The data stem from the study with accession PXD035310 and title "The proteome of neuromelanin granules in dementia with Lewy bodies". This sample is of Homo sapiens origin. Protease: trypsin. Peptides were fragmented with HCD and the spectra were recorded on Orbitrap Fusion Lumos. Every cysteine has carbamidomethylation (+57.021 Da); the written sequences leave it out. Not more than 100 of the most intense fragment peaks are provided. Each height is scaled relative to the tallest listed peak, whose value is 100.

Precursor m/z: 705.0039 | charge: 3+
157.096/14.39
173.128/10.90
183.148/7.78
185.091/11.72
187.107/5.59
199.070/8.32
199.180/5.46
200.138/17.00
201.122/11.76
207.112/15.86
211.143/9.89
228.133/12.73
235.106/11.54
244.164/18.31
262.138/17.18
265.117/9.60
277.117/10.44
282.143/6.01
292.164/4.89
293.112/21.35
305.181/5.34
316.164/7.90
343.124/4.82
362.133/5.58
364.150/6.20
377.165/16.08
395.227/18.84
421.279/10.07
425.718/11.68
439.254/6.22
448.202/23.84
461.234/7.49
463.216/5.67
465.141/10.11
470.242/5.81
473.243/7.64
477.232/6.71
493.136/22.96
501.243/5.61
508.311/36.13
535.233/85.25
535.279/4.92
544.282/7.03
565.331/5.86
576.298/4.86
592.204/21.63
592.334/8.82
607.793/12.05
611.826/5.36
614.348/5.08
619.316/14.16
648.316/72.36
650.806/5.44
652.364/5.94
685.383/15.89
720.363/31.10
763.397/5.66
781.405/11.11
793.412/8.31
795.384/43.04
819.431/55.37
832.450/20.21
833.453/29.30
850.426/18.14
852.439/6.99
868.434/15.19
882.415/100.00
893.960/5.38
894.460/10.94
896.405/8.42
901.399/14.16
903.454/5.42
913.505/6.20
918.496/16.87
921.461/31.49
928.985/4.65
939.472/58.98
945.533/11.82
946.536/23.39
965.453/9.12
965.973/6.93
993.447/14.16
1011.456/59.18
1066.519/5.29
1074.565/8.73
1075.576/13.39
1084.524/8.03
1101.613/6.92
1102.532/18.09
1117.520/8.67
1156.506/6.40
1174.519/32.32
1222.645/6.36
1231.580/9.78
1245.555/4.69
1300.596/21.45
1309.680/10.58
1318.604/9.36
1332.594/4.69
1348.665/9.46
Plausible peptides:
#1 SPPLIGSESAYESFLSADDK - 95%
Mass error: -0.0 ppm
Matched intensity: 59%
Backbone bonds with an ion: 17 of 19
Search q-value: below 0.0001
Source protein: Microtubule-associated protein 1B (MAP1B, P46821)
Location: 1400-1419
Taxon: Homo sapiens
Residues the ladder does not order: S1-P2, D19-K20
What each peak is: 882.415 -> y8, 535.233 -> y5, 648.316 -> y6, 1011.456 -> y9, 939.472 -> b10, 795.384 -> y7, 508.311 -> b5, 1174.519 -> y10, 921.461 -> b10-H2O, 448.202 -> y4, 1300.596 -> b13-H2O, 293.112 -> internal YE, 395.227 -> b4, 850.426 -> b9-H2O, 1102.532 -> b11, 262.138 -> y2, 377.165 -> y3, 207.112 -> internal AY-CO, 868.434 -> b9, 157.096 -> a2, 993.447 -> y9-H2O, 201.122 -> internal LS, 185.091 -> b2, 235.106 -> internal AY, 781.405 -> b8, 173.128 -> internal LS-CO, 421.279 -> internal PPLI, 211.143 -> internal PL, 1231.580 -> b12, 265.117 -> internal YE-CO, 1318.604 -> b13, 1084.524 -> b11-H2O, 183.148 -> internal PL-CO, 477.232 -> internal ESFL, 1156.506 -> y10-H2O, 364.150 -> internal AYE, 282.143 -> b3, 652.364 -> b7, 565.331 -> b6, 763.397 -> b8-H2O, 1245.555 -> y11, 1332.594 -> y12